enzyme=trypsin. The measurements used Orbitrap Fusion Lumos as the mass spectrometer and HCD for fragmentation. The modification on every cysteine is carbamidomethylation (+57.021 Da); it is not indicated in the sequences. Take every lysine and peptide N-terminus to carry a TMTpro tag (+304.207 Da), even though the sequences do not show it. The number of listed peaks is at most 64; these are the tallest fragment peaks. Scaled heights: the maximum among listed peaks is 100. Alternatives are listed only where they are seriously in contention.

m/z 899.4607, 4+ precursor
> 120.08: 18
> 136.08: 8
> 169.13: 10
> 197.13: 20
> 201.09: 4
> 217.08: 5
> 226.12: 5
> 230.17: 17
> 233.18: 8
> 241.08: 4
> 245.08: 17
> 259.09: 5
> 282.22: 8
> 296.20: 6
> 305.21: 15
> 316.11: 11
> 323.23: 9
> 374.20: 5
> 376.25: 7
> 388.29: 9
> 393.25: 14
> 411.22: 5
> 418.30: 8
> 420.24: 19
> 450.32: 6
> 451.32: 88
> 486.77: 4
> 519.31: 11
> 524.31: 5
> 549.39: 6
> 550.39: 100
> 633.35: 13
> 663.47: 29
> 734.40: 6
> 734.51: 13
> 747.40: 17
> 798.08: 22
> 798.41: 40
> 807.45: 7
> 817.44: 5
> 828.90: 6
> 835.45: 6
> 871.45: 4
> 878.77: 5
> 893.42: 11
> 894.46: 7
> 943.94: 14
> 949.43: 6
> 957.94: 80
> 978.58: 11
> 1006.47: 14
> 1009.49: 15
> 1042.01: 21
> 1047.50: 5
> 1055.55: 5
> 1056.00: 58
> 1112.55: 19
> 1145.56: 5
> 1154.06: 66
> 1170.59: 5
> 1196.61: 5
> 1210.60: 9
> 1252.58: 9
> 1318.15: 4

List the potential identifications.
1. DVNNFDQDFTREEPVLT[+79.9663]LVDEAIVK | near certain

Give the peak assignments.
y1 = 451.32; y2 = 550.39; y3 = 663.47; y4 = 734.51; y6 = 978.58; b1 = 420.24; b2 = 519.31; b3 = 633.35; b4 = 747.40; b5 = 894.46; b6 = 1009.49; b8 = 1252.58; b11++ = 828.90; b12++ = 893.42; b13++ = 957.94; b14++ = 1006.47; b15++ = 1056.00; b16++ = 1112.55; y10-NH3++ = 734.40; b13-NH3++ = 949.43; b15-NH3++ = 1047.50; b17-H3PO4++ = 1154.06; b18-H3PO4++ = 1210.60; internal-PV-CO = 169.13; internal-PV = 197.13; internal-EA = 201.09; internal-DE-CO = 217.08; internal-EE-H2O = 241.08; internal-DE = 245.08; internal-EE = 259.09; internal-DEA = 316.11; immonium F = 120.08; tag ion = 305.21

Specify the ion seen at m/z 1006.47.
m/z 1006.47 is assigned as b14++, that is, the first 14 residues (DVNNFDQDFTREEP), charge 2+.

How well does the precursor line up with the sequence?
theoretical_mz=899.4611; error=-0.4 ppm.

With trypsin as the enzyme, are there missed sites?
1, after R11.